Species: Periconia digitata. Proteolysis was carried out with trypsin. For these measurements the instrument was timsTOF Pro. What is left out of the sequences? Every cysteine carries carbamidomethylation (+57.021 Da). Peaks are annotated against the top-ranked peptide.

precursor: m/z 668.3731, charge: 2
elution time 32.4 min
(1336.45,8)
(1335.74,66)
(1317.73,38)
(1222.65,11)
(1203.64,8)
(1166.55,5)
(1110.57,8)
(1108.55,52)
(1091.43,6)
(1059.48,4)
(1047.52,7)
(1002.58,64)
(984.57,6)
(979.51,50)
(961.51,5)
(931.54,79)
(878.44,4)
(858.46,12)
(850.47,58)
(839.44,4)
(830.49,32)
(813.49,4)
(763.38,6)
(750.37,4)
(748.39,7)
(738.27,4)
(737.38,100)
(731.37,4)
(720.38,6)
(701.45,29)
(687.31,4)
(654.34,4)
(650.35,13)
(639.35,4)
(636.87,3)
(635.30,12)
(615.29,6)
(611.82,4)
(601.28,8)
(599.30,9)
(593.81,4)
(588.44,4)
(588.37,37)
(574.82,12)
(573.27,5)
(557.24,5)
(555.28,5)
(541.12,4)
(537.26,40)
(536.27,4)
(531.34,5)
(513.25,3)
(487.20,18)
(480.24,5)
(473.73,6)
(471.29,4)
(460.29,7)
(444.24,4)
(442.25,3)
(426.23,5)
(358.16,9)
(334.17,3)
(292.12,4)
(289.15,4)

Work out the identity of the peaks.
931.54: y9, 1335.74: precursor, 1002.58: y10, 588.37: y6, 830.49: y8, 701.45: y7, 635.30: b6, 1222.65: y12, 984.57: y10-H2O, 531.34: y5, 292.12: int GYA, 611.82: y12^2, 334.17: b3

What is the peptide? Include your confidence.
LGYATELGASLIK, probability 99%
Apparently also in the isolation window: DLEELSLGTTMK [z=2] - 358.16: b3, 480.24: y4, 487.20: b4, 537.26: y5, 650.35: y6, 687.31: b6, 737.38: y7, 850.47: y8, 979.51: y9, 1108.55: y10